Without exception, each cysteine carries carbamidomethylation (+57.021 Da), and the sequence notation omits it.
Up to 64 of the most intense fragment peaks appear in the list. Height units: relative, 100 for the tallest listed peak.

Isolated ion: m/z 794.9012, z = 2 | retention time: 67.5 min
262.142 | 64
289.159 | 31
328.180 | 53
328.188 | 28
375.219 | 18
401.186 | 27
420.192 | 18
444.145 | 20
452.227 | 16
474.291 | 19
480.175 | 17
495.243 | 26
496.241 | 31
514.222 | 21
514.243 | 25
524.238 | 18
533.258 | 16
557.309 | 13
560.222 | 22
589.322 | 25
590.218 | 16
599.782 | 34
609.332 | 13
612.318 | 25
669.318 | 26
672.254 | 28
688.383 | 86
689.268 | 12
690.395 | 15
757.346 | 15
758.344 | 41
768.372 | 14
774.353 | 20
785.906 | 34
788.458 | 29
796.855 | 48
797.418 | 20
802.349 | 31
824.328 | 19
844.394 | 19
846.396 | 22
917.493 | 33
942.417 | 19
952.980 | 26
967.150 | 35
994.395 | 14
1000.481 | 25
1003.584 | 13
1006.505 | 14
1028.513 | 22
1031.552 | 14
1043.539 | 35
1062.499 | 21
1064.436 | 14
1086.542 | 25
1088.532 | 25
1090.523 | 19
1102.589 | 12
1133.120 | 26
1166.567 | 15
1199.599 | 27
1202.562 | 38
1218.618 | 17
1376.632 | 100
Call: IVDTEDEVVDVLDK, 99%
Modifications: none | Formula: C68H113N15O28 | Theoretical neutral mass: 1587.7879 Da | Precursor error: -0.1 ppm | Share of listed intensity explained: 27% | Backbone bonds with an ion: 8 of 13 | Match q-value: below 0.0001 | Stretches of unproven order: I1-V2, T4-E7, D13-K14
Fragment assignments: y2 262.142; b3 328.188; y3 375.219; y4 474.291; y5 589.322; y6 688.383; a7 774.353; precursor-H2O^2 785.906; b7 802.349; b9 1000.481; y12 1376.632

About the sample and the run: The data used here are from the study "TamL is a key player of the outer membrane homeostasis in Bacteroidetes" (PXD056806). Organism of origin: Flavobacterium johnsoniae. Sample details: medium: CYE medium. Protease: trypsin. Data acquired on timsTOF Pro.